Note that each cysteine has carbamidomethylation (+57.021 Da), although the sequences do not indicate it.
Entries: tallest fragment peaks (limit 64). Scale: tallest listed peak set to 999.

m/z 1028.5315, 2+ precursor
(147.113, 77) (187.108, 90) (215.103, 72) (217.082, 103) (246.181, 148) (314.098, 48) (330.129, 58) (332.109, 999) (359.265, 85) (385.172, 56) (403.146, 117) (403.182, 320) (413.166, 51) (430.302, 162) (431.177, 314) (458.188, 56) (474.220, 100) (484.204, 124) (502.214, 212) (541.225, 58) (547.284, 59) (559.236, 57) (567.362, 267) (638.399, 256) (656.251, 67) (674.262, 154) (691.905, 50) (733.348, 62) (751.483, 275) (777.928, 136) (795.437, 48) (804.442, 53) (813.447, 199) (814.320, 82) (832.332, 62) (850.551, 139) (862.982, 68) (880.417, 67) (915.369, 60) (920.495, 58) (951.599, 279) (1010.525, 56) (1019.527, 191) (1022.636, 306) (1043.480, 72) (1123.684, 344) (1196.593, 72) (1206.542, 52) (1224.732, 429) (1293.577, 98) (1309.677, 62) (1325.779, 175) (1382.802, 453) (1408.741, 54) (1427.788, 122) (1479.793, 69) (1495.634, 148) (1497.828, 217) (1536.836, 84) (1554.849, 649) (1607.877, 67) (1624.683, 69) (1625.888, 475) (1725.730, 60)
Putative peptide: TN[+0.9840]DVAGDGTTTATVLAHAIVK
How sure: almost certain, 98%
Other candidates: none
Calculated mass: 2055.0484 Da
Explained intensity: 86%
Cleavages seen: 19 of 20
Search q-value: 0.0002
Protein match: Chaperonin GroEL 1 (groEL1, Q05972)
Residues: 80-100
Neutral mass: 2055.048 Da
Order not fixed by the main ion series: T1-N2
Labelled peaks: 147.113 is y1; 187.108 is int DV-CO; 215.103 is int DV; 217.082 is b2; 246.181 is y2; 314.098 is b3-H2O; 330.129 is int N[+0.9840]DV; 332.109 is b3; 359.265 is y3; 403.182 is a4; 413.166 is b4-H2O; 430.302 is y4; 431.177 is b4; 474.220 is a5; 484.204 is b5-H2O; 502.214 is b5; 541.225 is b6-H2O; 559.236 is b6; 567.362 is y5; 638.399 is y6; 656.251 is b7-H2O; 674.262 is b7; 691.905 is y14 2+; 751.483 is y7; 777.928 is y16 2+; 804.442 is y17-H2O 2+; 813.447 is y17 2+; 814.320 is b9-H2O; 832.332 is b9; 850.551 is y8; 862.982 is y18 2+; 915.369 is b10-H2O; 920.495 is y19 2+; 951.599 is y9; 1019.527 is p-H2O 2+; 1022.636 is y10; 1123.684 is y11; 1224.732 is y12; 1325.779 is y13; 1382.802 is y14; 1497.828 is y15; 1536.836 is y16-H2O; 1554.849 is y16; 1607.877 is y17-H2O; 1625.888 is y17

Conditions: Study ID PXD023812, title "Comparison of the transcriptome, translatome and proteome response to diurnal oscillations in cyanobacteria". The origin of the sample is Synechocystis sp. PCC 6803 substr. GT-I. Recorded for this sample: strain: PCC 6803 substrain GT-I; material: cells; medium: BG-11; setting: turbidostat photobioreactor, artificial day-night light regime, 7% CO2. The proteins were cleaved with trypsin. The peptide ions were fragmented by HCD; the mass spectrometer was Q Exactive HF.